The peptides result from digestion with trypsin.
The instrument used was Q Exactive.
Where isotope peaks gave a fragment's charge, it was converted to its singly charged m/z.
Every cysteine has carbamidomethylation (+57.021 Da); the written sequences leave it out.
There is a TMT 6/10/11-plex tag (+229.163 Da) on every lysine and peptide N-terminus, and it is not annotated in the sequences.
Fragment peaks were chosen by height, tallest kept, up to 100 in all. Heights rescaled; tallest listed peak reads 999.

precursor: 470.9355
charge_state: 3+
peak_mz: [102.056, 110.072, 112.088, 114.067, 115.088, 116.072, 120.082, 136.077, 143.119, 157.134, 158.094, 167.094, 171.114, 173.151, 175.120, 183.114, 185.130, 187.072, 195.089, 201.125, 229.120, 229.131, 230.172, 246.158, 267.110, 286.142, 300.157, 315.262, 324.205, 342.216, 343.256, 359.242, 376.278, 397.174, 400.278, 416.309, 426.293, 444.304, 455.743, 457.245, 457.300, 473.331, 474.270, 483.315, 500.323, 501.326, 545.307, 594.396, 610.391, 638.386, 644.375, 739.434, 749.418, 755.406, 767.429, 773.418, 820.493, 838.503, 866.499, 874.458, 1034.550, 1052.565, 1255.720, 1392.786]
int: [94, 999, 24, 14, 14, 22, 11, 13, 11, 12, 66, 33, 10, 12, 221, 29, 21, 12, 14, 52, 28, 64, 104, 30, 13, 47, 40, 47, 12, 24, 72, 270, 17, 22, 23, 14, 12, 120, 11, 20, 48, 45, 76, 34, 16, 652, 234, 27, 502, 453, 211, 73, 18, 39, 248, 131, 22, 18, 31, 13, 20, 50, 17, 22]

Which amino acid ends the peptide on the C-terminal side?
Arginine (R).

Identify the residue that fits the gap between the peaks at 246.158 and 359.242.
Subtraction gives 113.084, which matches the residue mass of leucine or isoleucine (L/I) (113.084).

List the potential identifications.
LTGHEVADLAR
Reliability: 0.99
Could also be: none

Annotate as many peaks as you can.
175.120 is y1; 246.158 is y2; 359.242 is y3; 474.270 is y4; 545.307 is y5; 644.375 is y6; 773.418 is y7; 455.743 is y8 2+; 343.256 is b1; 444.304 is b2; 501.326 is b3; 638.386 is b4; 767.429 is b5; 866.499 is b6; 1052.565 is b8; 158.094 is y1-NH3; 229.131 is y2-NH3; 342.216 is y3-NH3; 457.245 is y4-NH3; 755.406 is y7-H2O; 426.293 is b2-H2O; 483.315 is b3-H2O; 749.418 is b5-H2O; 1034.550 is b8-H2O; 315.262 is a1; 416.309 is a2; 473.331 is a3; 610.391 is a4; 739.434 is a5; 838.503 is a6; 143.119 is internal-VA-CO; 157.134 is internal-LA-CO; 167.094 is internal-GH-CO; 171.114 is internal-VA; 185.130 is internal-LA; 187.072 is internal-AD; 195.089 is internal-GH; 201.125 is internal-EV-CO; 229.120 is internal-EV; 267.110 is internal-HE; 286.142 is internal-VAD; 300.157 is internal-EVA; 102.056 is imm(E); 110.072 is imm(H); 112.088 is imm(R-NH3); 230.172 is cleaved tag

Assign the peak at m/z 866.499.
Peak at m/z 866.499, assigned b6: the first 6 residues (LTGHEV), charge 1+.

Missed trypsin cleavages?
No.

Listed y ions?
y1, y2, y3, y4, y5, y6, y7 and y8.